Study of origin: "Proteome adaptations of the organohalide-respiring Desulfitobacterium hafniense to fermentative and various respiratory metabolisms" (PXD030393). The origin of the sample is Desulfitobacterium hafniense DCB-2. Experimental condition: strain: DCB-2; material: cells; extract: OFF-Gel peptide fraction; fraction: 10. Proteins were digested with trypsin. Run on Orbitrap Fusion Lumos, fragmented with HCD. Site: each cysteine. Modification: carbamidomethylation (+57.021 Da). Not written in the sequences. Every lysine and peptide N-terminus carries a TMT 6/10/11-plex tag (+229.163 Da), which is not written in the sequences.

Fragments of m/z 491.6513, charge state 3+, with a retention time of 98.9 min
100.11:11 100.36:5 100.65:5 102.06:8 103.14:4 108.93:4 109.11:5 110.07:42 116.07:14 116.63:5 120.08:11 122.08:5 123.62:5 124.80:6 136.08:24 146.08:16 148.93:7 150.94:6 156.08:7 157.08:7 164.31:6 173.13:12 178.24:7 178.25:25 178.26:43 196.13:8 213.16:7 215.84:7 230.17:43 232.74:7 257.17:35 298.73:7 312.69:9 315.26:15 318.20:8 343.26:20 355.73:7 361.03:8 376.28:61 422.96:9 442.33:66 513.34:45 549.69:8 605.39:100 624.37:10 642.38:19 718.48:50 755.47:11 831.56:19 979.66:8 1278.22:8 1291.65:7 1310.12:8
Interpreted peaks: {"102.06": "Imm-E", "110.07": "Imm-H", "136.08": "Imm-Y", "230.17": "intact tag", "257.17": "y2++", "312.69": "y3-H2O++", "315.26": "a1", "343.26": "b1", "376.28": "y1", "442.33": "b2", "513.34": "y2", "605.39": "b3", "624.37": "y3-H2O", "642.38": "y3", "718.48": "b4", "755.47": "y4", "831.56": "b5"}
Match: IVYLLEHK, high
Mods: only the fixed ones
Elemental formula: C65[13C]8H119N13[15N]2O16
Monoisotopic mass: 1471.9168 Da
Precursor mass error: +10.3 ppm
Cleavages seen: 7 of 7
Measured neutral mass: 1471.932 Da
Order taken from the database: none